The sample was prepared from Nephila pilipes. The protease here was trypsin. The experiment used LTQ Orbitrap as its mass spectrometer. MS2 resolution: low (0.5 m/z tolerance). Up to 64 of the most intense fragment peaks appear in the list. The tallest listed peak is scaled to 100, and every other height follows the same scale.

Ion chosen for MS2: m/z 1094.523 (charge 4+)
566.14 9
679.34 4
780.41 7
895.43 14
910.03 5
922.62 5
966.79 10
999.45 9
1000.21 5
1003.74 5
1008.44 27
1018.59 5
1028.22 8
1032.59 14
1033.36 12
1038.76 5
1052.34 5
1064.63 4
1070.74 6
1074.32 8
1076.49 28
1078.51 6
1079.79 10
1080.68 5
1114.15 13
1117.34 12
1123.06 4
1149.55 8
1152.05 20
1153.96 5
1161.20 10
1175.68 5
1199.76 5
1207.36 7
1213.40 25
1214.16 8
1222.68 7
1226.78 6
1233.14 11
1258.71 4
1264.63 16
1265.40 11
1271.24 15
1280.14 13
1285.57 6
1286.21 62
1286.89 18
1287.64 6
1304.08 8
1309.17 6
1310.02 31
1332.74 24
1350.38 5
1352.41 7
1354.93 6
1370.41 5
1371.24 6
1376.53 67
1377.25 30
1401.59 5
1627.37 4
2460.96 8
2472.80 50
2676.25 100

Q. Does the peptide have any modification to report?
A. Yes, modified as follows: oxidation on M27 and oxidation on M38.

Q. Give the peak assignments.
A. {"y4": 566.14, "y5 +L": 679.34, "y6 +T": 780.41, "y7 +D": 895.43, "y8 +L": 1008.44, "y10 +TI": 1222.68, "y16++": 999.45, "y23+++": 910.03, "y25+++ +GI": 966.79, "y28+++ +NSQ": 1076.49, "y29+++ +I": 1114.15, "y32+++ +NAL": 1213.40, "y34+++ +FA": 1286.21, "y35+++ +A": 1310.02, "y37+++ +IS": 1376.53, "b11": 1149.55, "b21++": 1074.32, "b32+++": 1161.20, "b34+++ +DT": 1233.14, "y34-H2O+++": 1280.14, "b10-H2O": 1018.59, "b13-H2O": 1332.74, "b22-H2O++": 1123.06, "b30-H2O+++": 1079.79, "b31-H2O+++": 1117.34}

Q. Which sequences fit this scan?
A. TFISAFANALINSQGINEGAKDDVRDM[Oxidation]EETILDTLDEM[Oxidation]R - 0.99

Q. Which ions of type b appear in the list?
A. b11, b21, b32 and b34.

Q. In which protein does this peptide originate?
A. Major ampullate spidroin 3C variant 1 (MaSp3C1, A0A8X6USJ2), residues 35 to 73.

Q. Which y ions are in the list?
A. y4, y5, y6, y7, y8, y10, y16, y23, y25, y28, y29, y32, y34, y35 and y37.